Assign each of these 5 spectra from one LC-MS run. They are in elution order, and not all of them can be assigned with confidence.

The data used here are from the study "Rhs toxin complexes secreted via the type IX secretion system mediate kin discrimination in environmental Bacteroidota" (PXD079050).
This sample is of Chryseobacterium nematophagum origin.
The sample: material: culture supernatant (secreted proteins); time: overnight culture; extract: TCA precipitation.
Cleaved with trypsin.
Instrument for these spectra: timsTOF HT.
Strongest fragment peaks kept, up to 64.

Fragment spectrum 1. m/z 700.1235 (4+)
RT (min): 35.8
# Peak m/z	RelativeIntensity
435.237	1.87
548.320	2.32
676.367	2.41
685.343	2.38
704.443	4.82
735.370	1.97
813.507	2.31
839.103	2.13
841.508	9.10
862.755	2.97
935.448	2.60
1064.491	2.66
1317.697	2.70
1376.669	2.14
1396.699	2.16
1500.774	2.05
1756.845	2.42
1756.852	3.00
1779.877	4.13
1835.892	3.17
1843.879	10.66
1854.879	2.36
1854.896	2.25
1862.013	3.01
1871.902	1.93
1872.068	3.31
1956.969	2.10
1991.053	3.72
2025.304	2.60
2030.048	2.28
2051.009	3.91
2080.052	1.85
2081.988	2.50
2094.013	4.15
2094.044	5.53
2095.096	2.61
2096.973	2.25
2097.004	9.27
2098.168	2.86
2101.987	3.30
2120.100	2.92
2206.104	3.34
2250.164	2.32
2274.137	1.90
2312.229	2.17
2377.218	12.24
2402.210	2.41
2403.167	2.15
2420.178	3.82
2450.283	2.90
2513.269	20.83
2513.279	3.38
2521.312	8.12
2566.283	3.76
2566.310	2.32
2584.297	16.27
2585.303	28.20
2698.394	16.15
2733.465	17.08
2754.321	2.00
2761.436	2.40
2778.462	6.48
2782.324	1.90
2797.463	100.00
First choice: VLAHGILHLSGYKDKTEEEELIM[Oxidation]R
Posterior probability: 90%
Theoretical neutral mass: 2796.4480 Da | Cleavages seen: 11 of 23 | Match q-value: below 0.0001 | Measured neutral mass: 2796.465 Da
Fragment matches: 435.237 = y3 | 548.320 = y4 | 935.448 = y7 | 1064.491 = y8 | 1756.845 = y14 | 1843.879 = y15 | 1956.969 = y16 | 2094.013 = y17 | 2377.218 = y20 | 2585.303 = y22 | 2698.394 = y23 | 704.443 = b7 | 841.508 = b8 | 2250.164 = b20 | 1779.877 = y15-64 | 2450.283 = y21-64 | 2521.312 = y22-64 | 813.507 = a8 | 2797.463 = precursor

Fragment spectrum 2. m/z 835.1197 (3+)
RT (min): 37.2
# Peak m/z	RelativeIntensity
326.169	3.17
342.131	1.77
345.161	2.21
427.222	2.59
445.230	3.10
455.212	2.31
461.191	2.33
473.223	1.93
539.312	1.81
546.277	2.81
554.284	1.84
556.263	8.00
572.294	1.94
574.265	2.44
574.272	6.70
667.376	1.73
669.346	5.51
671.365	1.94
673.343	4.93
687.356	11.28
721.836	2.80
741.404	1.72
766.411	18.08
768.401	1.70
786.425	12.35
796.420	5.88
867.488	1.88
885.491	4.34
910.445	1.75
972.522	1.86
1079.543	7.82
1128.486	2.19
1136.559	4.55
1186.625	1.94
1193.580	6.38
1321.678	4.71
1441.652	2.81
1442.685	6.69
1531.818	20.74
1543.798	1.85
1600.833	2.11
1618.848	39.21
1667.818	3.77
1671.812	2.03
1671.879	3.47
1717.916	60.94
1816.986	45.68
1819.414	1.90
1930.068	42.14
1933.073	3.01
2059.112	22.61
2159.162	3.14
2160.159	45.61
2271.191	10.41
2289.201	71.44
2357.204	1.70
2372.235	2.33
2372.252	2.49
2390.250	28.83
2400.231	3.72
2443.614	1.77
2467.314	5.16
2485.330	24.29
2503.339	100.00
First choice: LTETELVVSPLKGGPADEQTYKK
Posterior probability: 99%
Theoretical neutral mass: 2502.3217 Da | Cleavages seen: 15 of 22 | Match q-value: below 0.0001 | Measured neutral mass: 2502.337 Da
Fragment matches: 667.376 = y5 | 796.420 = y6 | 1079.543 = y9 | 1136.559 = y10 | 1193.580 = y11 | 1321.678 = y12 | 1531.818 = y14 | 766.411 = y14(2+) | 1618.848 = y15 | 1717.916 = y16 | 1816.986 = y17 | 1930.068 = y18 | 2059.112 = y19 | 2160.159 = y20 | 2289.201 = y21 | 2390.250 = y22 | 445.230 = b4 | 574.272 = b5 | 687.356 = b6 | 786.425 = b7 | 885.491 = b8 | 972.522 = b9 | 1600.833 = y15-18 | 2271.191 = y21-18 | 2372.235 = y22-18 | 1186.625 = y22-18(2+) | 326.169 = b3-18 | 427.222 = b4-18 | 556.263 = b5-18 | 669.346 = b6-18 | 867.488 = b8-18 | 546.277 = a5 | 2503.339 = precursor | 461.191 = internal TETE | 473.223 = internal ETEL

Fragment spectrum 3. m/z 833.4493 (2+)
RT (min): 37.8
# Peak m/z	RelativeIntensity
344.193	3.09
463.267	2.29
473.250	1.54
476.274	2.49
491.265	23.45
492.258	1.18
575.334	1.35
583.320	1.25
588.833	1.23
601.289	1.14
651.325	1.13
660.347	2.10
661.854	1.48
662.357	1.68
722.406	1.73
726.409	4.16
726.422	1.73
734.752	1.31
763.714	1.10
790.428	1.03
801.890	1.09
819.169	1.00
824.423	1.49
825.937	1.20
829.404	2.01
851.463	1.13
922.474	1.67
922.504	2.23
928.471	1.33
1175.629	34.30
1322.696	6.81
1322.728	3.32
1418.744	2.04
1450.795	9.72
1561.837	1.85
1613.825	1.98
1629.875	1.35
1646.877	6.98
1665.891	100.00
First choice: not identified
Measured neutral mass: 1664.884 Da

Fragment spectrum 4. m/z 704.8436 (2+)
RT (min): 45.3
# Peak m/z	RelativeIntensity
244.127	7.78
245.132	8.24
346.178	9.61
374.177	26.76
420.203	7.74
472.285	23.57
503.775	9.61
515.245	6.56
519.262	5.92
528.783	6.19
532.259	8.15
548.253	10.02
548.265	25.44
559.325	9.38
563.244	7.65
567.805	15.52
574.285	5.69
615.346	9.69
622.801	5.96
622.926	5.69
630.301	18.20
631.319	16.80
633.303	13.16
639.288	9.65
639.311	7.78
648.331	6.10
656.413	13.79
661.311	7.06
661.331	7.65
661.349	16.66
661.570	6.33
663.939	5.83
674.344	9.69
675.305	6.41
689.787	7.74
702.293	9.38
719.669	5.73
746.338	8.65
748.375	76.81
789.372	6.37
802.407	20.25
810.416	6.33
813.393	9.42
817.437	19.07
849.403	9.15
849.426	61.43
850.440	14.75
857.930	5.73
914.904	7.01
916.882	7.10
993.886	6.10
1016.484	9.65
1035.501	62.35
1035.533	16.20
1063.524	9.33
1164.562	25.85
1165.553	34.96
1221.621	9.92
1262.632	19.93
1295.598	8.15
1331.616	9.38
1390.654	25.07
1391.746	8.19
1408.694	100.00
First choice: not identified
Measured neutral mass: 1407.673 Da

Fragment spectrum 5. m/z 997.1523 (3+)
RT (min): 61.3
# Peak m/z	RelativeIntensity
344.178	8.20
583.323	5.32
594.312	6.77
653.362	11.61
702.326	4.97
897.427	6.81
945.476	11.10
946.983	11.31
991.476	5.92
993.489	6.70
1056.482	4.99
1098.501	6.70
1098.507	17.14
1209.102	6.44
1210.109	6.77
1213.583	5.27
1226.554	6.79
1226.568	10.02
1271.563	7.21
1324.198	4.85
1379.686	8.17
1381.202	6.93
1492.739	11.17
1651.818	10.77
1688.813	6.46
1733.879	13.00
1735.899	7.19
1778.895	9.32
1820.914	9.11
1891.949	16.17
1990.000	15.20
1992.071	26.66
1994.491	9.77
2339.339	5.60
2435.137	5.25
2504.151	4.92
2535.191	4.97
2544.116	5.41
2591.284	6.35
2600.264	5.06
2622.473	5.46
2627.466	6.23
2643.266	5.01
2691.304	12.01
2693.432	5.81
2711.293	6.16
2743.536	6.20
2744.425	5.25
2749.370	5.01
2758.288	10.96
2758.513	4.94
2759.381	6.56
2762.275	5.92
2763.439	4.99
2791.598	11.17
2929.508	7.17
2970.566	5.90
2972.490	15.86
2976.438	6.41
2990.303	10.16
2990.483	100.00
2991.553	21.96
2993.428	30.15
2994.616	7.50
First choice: unassigned
Measured neutral mass: 2988.435 Da